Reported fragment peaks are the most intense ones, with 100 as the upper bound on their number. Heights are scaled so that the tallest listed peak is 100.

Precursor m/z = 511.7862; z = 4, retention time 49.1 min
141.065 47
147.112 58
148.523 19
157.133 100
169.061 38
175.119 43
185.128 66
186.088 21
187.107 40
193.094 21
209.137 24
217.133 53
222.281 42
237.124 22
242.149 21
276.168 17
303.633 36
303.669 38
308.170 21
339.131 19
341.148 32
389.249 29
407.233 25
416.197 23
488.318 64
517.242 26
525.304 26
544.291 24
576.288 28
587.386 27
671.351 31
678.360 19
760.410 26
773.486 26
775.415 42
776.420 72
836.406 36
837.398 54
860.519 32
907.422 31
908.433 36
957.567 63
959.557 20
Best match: ANGTTVHVGIHPSK(+58.01)VVITR
Conf.: moderate
Ion assignments: 175.119 = y1, 276.168 = y2, 389.249 = y3, 488.318 = y4, 587.386 = y5, 773.486 = y6, 860.519 = y7, 957.567 = y8, 186.088 = b2, 169.061 = b2-NH3, 308.170 = int. GIH

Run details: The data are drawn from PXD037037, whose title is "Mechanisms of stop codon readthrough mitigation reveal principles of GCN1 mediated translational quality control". The study's record names Caenorhabditis elegans and Homo sapiens. Cleaved with trypsin. Instrument: Q Exactive HF, HCD.